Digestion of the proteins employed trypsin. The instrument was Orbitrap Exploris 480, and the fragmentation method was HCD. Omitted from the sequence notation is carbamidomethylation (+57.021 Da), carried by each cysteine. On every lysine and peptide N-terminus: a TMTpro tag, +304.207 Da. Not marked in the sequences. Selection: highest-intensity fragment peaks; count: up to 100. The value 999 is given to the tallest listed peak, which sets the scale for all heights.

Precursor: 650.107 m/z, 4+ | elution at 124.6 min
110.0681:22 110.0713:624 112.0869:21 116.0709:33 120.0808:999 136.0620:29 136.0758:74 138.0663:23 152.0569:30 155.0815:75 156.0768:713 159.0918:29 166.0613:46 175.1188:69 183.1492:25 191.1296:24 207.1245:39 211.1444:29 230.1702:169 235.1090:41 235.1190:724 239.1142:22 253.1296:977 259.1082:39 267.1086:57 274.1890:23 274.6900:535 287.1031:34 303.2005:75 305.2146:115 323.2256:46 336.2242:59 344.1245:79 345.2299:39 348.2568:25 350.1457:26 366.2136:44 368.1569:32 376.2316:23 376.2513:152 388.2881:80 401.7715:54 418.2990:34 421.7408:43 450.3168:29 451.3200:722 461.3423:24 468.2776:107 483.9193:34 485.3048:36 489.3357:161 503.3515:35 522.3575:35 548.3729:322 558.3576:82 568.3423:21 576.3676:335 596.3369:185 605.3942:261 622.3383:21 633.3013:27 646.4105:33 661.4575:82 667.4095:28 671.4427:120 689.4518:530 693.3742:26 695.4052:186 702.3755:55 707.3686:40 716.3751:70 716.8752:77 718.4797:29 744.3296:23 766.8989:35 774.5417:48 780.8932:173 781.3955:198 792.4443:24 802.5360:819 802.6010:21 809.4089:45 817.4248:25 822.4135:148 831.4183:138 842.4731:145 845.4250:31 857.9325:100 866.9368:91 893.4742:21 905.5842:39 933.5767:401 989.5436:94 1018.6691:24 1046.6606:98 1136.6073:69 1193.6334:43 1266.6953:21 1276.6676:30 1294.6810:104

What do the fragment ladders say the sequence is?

For the precursor at m/z 650.107 in charge state 4+, the neutral mass is 2596.399 Da.

Take water plus a proton (19.018) as the start and read the y series from the C-terminus:
y1 451.3200: +432.3022 = K(+304.21)
y2 548.3729: +97.0529 = P
y3 605.3942: +57.0213 = G
y4 718.4797: +113.0855 = L/I
Difference between MH+ and the last y ion: 1878.93 = unidentified residues

b ladder, starting at 1.007 for a proton, read from the N-terminus:
b1 468.2776: +467.2703 = Y with the terminal +304.21
b2 596.3369: +128.0593 = Q
b3 695.4052: +99.0683 = V
b4 842.4731: +147.0679 = F
b5 989.5436: +147.0705 = F
b6 1136.6073: +147.0637 = F
b7 1193.6334: +57.0261 = G
b8 1294.6810: +101.0476 = T

Between the cleavages of b 1294.6810 and y 718.4797, by the precursor mass: 585.25 = unidentified residues

Reading, N- to C-terminus: YQVFFFGT[585.25 Da]LGPK (unresolved stretches are given as masses). Read L as L or I.

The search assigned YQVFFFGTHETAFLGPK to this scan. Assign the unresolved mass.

Gap 585.25 -> HETAF (585.255)
The whole peptide comes to 2596.398 Da, against 2596.399 measured.

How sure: 0.99
Labelled peaks: 110.0713 [H immonium], 120.0808 [F immonium], 136.0758 [Y immonium], 155.0815 [int GP], 239.1142 [int TH], 267.1086 [int HE], 274.6900 [y2++], 303.2005 [y3++], 305.2146 [cleaved tag], 350.1457 [int THE-H2O], 368.1569 [int THE], 451.3200 [y1], 468.2776 [b1], 548.3729 [y2], 568.3423 [a2], 596.3369 [b2], 605.3942 [y3], 667.4095 [a3], 695.4052 [b3], 707.3686 [b9-H2O++], 716.3751 [b9++], 716.8752 [b9++ isotope], 718.4797 [y4], 780.8932 [b10++], 781.3955 [b10++ isotope], 822.4135 [b11-H2O++], 831.4183 [b11++], 842.4731 [b4], 857.9325 [b12-H2O++], 866.9368 [b12++], 989.5436 [b5], 1136.6073 [b6], 1193.6334 [b7], 1276.6676 [b8-H2O], 1294.6810 [b8]